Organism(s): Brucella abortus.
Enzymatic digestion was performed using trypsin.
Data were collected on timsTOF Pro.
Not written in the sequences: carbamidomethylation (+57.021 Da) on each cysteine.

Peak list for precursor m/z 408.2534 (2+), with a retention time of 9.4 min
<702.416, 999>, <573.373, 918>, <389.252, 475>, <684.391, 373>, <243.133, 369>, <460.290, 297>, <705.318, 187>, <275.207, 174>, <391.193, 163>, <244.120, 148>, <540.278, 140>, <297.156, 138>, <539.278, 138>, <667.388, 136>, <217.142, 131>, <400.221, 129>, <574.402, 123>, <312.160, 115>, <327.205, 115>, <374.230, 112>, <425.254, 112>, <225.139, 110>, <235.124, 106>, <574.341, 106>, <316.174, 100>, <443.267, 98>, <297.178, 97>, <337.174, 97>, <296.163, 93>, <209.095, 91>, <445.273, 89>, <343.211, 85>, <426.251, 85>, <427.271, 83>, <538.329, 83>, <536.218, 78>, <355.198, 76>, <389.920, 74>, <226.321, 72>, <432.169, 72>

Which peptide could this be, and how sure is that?
IEIANKK
Match confidence: almost certain
Other contenders: none

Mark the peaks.
b2 = 243.13, y2 = 275.21, y3 = 389.25, y4-NH3 = 443.27, y4 = 460.29, y5 = 573.37, y6 = 702.42

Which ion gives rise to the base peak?
The peak at m/z 702.416 belongs to y6, i.e. the last 6 residues (EIANKK), charge 1+.

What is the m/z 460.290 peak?
It is y4 at m/z 460.290: the last 4 residues (ANKK), charge 1+.

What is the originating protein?
ADP/GDP-polyphosphate phosphotransferase (BruAb1_0323, Q57F61), residues 27 to 33.

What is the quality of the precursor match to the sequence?
That is an error of +1.2 ppm, since the calculated m/z is 408.2529.